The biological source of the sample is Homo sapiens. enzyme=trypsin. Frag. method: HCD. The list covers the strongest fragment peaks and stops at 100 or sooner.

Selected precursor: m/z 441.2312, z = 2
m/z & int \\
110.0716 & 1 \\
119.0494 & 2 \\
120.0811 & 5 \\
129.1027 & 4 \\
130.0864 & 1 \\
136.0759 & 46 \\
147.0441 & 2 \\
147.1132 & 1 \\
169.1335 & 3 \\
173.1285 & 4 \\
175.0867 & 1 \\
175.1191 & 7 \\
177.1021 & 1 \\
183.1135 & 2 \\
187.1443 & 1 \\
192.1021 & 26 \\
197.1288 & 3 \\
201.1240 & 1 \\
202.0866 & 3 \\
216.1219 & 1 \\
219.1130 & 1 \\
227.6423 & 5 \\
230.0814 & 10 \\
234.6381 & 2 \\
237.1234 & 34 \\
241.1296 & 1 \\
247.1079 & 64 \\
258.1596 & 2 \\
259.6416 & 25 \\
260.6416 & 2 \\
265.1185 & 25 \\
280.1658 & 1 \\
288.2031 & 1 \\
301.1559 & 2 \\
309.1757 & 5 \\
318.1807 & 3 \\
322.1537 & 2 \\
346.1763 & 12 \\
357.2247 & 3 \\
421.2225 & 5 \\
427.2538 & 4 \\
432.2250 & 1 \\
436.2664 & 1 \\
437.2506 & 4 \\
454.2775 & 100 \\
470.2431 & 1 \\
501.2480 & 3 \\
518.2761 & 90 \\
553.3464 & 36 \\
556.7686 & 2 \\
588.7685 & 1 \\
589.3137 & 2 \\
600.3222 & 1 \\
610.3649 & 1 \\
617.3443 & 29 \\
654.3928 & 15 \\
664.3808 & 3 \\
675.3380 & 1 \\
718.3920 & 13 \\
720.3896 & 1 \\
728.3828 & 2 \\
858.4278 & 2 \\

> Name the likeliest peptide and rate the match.
YTVPVM[+15.9949]R
ID confidence: 99%
Also possible: none found

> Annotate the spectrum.
136.0759 [immonium Y], 169.1335 [internal VP-CO], 173.1285 [internal TV-CO], 175.1191 [y1], 183.1135 [internal TV-H2O], 197.1288 [internal VP], 201.1240 [internal TV], 227.6423 [y4-CH4SO²⁺], 237.1234 [a2], 247.1079 [b2-H2O], 259.6416 [y4²⁺], 265.1185 [b2], 309.1757 [y5²⁺], 322.1537 [y2], 346.1763 [b3-H2O], 357.2247 [y3-CH4SO], 421.2225 [y3], 432.2250 [parent-H2O²⁺], 454.2775 [y4-CH4SO], 501.2480 [y4-NH3], 518.2761 [y4], 553.3464 [y5-CH4SO], 600.3222 [y5-NH3], 617.3443 [y5], 654.3928 [y6-CH4SO], 718.3920 [y6]

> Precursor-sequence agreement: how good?
Compared with the calculated m/z (441.2311), the error amounts to +0.2 ppm.

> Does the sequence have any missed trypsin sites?
Missed sites: 0.

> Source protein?
Mediator of RNA polymerase II transcription subunit 12 (MED12, Q93074), residues 149 to 155.

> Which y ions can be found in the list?
y1, y2, y3, y4, y5 and y6.